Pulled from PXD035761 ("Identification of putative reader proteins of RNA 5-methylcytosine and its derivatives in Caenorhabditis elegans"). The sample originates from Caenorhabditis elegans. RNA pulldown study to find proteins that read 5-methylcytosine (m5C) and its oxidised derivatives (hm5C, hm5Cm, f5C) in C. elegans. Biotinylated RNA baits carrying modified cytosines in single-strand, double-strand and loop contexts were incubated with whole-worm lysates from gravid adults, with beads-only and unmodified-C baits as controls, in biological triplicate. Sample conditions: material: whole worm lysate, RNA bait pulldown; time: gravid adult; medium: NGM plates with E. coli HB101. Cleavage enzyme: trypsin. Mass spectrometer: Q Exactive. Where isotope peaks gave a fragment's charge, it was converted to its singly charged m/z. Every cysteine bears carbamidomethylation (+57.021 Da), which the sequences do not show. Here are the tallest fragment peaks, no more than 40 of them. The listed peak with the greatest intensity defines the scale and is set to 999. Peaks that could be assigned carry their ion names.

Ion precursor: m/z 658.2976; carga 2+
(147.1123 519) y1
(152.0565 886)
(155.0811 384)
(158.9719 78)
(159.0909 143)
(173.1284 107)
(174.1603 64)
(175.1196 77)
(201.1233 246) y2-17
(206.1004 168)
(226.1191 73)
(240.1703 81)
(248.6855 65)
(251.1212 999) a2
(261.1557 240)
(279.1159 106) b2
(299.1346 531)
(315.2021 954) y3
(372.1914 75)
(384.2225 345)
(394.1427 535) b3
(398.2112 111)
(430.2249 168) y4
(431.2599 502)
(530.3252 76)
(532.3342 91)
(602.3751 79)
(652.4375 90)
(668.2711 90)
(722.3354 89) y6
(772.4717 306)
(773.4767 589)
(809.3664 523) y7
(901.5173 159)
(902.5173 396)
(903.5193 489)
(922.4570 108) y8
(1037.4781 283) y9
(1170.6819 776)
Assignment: MFDISYEDPAK 0.99
Mods: none; Elemental formula: C59H86N12O20S; Precursor mass error: +0.3 ppm; Backbone bonds with an ion: 7 of 10; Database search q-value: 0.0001; Source protein: proline--tRNA ligase (pars-1, Q22620); Neutral mass: 1314.581 Da